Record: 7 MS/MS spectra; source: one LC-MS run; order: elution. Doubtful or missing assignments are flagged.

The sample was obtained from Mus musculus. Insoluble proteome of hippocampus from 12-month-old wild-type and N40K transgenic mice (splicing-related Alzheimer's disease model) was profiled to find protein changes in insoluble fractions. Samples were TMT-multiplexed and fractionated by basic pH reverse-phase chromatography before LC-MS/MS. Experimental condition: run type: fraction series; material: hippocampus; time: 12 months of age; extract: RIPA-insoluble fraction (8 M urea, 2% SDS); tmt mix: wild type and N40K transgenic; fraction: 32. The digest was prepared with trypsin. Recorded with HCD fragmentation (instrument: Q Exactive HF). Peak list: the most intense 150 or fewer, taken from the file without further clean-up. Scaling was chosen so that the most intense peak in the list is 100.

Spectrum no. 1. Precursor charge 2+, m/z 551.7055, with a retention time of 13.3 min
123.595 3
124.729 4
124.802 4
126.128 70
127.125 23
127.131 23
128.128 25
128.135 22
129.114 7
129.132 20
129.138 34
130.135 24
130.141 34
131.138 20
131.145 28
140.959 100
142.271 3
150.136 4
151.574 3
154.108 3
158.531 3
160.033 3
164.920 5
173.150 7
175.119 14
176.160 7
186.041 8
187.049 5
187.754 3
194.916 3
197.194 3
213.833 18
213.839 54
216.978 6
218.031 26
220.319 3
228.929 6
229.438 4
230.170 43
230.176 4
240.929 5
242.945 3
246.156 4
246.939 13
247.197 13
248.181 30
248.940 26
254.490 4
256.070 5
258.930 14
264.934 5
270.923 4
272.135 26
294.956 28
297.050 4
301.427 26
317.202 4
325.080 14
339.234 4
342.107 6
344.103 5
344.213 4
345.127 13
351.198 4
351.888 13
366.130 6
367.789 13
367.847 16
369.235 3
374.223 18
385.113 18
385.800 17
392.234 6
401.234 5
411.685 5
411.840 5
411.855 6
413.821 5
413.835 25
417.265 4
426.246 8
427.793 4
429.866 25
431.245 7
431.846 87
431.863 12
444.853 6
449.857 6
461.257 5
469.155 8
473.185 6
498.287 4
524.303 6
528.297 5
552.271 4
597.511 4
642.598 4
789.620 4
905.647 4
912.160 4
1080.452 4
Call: unidentified

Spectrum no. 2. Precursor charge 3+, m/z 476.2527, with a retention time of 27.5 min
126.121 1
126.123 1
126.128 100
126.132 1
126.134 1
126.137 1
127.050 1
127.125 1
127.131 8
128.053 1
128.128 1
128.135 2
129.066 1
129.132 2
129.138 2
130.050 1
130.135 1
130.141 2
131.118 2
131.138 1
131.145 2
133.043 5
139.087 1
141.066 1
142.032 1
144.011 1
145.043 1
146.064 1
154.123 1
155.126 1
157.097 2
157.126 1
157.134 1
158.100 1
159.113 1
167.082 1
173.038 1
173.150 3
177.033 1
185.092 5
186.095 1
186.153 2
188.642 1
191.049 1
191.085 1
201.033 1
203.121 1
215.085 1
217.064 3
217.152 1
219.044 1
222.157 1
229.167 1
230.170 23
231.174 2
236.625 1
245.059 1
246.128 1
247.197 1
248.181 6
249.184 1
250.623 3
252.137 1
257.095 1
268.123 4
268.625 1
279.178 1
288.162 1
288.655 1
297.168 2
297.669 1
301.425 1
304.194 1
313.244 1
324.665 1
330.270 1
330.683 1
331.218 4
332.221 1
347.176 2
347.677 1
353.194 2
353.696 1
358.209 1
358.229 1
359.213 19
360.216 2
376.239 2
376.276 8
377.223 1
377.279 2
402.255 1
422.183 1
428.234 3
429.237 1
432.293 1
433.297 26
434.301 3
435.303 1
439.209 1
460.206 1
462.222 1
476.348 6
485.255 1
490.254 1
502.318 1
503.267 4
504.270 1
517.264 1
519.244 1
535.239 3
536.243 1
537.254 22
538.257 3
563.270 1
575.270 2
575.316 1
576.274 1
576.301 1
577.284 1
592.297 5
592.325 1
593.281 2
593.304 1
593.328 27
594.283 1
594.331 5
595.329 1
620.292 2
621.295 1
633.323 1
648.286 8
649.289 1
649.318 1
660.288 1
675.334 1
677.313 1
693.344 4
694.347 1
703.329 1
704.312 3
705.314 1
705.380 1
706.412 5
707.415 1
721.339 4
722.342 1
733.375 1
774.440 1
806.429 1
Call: no confident match

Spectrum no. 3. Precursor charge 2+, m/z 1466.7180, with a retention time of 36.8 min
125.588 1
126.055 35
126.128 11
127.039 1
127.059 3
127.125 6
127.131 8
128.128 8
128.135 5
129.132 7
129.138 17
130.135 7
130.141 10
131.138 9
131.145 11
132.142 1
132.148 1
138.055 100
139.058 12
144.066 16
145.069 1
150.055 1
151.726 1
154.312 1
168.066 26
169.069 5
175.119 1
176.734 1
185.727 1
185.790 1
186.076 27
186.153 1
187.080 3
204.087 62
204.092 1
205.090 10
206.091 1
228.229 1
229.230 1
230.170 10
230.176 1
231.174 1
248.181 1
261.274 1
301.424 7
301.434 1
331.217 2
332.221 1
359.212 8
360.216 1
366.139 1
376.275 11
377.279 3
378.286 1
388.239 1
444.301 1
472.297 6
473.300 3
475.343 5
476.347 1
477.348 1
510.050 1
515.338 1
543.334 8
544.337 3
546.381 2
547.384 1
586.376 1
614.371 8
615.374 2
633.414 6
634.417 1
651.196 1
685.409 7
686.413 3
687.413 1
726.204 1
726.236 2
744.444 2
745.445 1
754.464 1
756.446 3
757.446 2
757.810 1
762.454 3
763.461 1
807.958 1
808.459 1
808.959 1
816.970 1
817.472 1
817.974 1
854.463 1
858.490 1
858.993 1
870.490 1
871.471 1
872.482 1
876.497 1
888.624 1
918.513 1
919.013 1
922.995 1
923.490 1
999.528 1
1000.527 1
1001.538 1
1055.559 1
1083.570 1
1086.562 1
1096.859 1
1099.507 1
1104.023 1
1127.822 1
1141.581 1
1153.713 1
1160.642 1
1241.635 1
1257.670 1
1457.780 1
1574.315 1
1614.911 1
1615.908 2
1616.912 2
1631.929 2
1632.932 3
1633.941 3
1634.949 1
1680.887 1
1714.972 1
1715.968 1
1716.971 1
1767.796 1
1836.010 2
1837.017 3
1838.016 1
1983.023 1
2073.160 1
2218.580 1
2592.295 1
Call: not identified

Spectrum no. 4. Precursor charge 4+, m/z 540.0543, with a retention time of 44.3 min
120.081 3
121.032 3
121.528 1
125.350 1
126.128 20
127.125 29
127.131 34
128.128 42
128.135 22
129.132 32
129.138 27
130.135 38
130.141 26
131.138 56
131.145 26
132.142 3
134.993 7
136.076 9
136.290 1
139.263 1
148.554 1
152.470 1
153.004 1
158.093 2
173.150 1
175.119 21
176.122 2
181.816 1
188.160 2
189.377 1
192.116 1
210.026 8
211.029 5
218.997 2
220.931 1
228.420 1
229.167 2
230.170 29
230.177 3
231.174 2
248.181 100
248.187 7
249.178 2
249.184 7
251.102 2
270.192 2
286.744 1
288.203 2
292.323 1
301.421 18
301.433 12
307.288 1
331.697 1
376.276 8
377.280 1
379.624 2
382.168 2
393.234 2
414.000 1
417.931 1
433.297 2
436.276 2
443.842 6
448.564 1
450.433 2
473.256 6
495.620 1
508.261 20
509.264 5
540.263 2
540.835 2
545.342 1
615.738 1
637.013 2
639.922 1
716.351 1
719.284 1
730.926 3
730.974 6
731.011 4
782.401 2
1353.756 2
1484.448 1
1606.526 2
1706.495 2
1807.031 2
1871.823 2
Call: no confident match

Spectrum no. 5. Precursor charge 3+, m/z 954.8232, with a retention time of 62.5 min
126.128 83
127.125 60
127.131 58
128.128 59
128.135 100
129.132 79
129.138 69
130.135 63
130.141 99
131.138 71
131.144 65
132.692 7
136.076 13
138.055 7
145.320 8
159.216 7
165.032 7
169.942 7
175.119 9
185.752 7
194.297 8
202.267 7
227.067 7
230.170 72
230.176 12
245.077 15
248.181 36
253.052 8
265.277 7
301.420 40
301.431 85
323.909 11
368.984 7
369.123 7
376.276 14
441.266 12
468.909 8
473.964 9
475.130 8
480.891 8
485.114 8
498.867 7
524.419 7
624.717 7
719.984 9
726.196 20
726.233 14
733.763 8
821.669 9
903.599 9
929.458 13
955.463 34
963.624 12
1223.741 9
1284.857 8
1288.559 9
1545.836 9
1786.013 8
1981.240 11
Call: no reliable match

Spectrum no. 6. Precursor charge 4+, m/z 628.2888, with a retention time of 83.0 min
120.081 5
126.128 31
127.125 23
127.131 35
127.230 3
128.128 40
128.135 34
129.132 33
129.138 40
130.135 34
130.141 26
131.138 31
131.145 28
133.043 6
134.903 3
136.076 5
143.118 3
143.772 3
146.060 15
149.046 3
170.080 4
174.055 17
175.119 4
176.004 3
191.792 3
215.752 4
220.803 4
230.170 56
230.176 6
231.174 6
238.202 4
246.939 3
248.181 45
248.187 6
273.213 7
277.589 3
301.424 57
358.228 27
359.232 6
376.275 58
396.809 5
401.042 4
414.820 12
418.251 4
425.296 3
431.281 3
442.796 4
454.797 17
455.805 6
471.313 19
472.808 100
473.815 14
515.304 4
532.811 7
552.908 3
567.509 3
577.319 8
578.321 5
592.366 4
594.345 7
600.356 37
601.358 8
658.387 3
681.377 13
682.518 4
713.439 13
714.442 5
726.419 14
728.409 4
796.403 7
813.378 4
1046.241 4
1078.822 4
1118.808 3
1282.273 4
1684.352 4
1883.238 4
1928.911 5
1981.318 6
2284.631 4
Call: unidentified

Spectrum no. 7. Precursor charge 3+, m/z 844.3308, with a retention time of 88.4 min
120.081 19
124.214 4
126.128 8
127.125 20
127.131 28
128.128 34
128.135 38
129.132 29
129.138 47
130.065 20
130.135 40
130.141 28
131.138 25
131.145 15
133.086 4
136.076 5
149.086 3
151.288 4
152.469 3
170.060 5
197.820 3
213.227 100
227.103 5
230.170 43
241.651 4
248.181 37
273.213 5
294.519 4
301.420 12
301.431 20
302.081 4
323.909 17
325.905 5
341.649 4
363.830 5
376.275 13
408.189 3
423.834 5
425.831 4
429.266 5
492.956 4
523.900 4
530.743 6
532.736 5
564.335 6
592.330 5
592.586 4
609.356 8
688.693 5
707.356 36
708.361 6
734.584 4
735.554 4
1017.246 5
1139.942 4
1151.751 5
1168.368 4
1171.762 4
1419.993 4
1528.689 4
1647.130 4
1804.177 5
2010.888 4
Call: unassigned